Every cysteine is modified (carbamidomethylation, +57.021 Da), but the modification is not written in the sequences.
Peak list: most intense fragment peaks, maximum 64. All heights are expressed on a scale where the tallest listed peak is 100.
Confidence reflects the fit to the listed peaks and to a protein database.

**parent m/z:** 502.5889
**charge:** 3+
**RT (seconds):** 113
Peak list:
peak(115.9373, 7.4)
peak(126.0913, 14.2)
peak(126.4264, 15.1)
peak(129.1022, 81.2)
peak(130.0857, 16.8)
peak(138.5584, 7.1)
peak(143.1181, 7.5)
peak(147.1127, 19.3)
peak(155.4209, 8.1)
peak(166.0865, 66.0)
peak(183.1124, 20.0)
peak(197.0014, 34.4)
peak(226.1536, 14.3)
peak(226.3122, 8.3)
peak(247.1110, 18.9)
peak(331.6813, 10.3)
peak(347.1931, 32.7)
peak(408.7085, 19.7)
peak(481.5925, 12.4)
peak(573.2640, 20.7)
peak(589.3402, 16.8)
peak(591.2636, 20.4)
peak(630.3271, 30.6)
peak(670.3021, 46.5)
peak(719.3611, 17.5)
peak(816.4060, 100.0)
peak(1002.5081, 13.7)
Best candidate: VM[Oxidation]KESVPKEDAEK
Match probability: 99%
Formula: C63H108N16O24S; Precursor error: +0.4 ppm; Bond coverage: 7 of 12; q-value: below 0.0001; From protein: Uncharacterized protein (SMACR_08889, A0A8S9A0H7); Organism: Sordaria macrospora; Neutral mass: 1504.745 Da; Stretches of unproven order: V1-M2, K3-E4, S5-V6, E9-D10, A11-E12
Annotated peaks:
ion	m/z
y1-H2O	129.10
y1-NH3	130.09
y1	147.11
b2-CH4SO	183.11
int PK	226.15
b2	247.11
y3	347.19
y7++	408.71
b5-H2O	573.26
y5	591.26
y11++	630.33
int PKEDAE	670.30
y6	719.36
y7	816.41
y9	1002.51

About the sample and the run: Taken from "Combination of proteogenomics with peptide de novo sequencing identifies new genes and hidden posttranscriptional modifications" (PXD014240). Sample: Sordaria macrospora. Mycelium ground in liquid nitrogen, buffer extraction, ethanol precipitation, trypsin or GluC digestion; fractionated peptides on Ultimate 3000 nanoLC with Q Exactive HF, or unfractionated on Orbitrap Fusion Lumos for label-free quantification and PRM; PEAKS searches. The sample: strain: R19027 (wild type); genotype: wild type; genome: PRJNA391581; material: mycelium; time: 7 days; medium: BMM liquid medium; method: trypsin digestion, pH 8. The digestion used trypsin.